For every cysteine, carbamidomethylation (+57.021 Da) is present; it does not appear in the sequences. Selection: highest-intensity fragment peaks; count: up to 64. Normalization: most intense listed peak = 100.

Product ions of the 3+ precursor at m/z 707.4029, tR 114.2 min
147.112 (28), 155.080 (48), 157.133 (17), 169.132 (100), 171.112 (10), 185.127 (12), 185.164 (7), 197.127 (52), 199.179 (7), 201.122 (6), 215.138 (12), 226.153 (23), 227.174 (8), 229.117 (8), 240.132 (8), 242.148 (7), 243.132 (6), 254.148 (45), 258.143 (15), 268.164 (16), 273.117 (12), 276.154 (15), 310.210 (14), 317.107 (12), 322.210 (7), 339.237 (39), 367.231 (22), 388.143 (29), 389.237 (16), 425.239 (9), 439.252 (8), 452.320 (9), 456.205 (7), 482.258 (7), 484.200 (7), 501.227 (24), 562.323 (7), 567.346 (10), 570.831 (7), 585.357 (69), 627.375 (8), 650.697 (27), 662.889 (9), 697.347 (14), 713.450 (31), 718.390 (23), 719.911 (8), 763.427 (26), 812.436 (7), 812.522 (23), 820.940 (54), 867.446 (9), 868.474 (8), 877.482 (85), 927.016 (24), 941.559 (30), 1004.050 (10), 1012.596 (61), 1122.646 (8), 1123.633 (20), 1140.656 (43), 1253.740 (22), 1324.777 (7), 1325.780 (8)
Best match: IGPVLDSNALQAEVKPVLEK, confident, 99%
Molecular formula: C95H162N24O30
Theoretical neutral mass: 2119.1889 Da
Precursor mass error: -0.9 ppm
Bonds covered: 18 of 19
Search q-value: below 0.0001
Peak assignments:
ion	m/z
y1	147.112
internal GP	155.080
internal AL-CO	157.133
internal PV-CO	169.132
b2	171.112
internal AL	185.127
internal PV	197.127
internal LD-CO	201.122
internal LE-CO	215.138
internal KP	226.153
internal LD	229.117
internal LQ	242.148
internal LE	243.132
internal GPV	254.148
y2-H2O	258.143
b3	268.164
internal SNA	273.117
y2	276.154
internal PVL	310.210
internal DSN	317.107
a4	339.237
b4	367.231
internal DSNA	388.143
y3	389.237
internal PVLD	425.239
internal PVLE	439.252
y10-NH3++	562.323
y5-H2O	567.346
y10++	570.831
y5	585.357
y11++	627.375
y18+++	650.697
y12++	662.889
y6	713.450
y13++	719.911
y14++	763.427
y7	812.522
y15++	820.940
b9	867.446
y16-H2O++	868.474
y16++	877.482
y17++	927.016
y8	941.559
y19++	1004.050
y9	1012.596
y10-H2O	1122.646
y10-NH3	1123.633
y10	1140.656
y11	1253.740
y12	1324.777
y12 isotope	1325.780

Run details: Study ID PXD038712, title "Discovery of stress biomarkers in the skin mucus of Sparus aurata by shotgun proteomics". The origin of the sample is Sparus aurata. Experimental condition: material: skin mucus; treatment: hypoxia. Protein digestion was performed with trypsin. Instrument of acquisition: Q Exactive.